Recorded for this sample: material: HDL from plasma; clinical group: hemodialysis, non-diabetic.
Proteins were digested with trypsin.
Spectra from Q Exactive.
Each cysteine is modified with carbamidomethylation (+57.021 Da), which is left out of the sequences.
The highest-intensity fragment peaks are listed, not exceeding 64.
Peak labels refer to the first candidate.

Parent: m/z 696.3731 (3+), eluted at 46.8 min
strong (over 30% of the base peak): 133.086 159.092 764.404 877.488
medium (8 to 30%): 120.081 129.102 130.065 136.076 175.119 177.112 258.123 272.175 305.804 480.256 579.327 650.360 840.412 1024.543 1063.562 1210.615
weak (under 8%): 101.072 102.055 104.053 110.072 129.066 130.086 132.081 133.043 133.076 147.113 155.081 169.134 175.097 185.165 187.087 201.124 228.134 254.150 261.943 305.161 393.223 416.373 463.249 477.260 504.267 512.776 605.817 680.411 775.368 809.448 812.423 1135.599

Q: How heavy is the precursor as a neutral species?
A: The expression (m/z − 1.00728) × 3 evaluates to 2086.097 Da.

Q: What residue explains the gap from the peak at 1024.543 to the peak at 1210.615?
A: A difference of 186.072 is observed; it matches tryptophan (W), residue mass 186.079.

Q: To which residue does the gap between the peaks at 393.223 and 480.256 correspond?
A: Gap: 87.033 | Match: serine (S) | Residue mass: 87.032

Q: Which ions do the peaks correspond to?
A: imm. W = 159.092, y(7) = 764.404, y(8) = 877.488, y(5) = 579.327, b(11) = 1024.543, y(6) = 650.360, y(4) = 480.256, imm. F = 120.081, y(9) = 1063.562, y(1) = 175.119, b(9) = 840.412, int. AW = 258.123, b(12) = 1210.615, a(2) = 101.072, b(11)^2+ = 512.776, b(2) = 129.066, int. IN = 228.134, int. PVLAWI = 680.411, a(9) = 812.423, b(12)^2+ = 605.817, y(3) = 393.223, b(11)-NH3^2+ = 504.267, y(2)-NH3 = 305.161, int. GPV = 254.150, b(10)^2+ = 477.260, int. GP = 155.081

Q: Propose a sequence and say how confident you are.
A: GATDNKGPVLAWINAVSAFR
Est. probability: 0.99

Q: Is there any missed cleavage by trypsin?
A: 1 left uncut: after K6.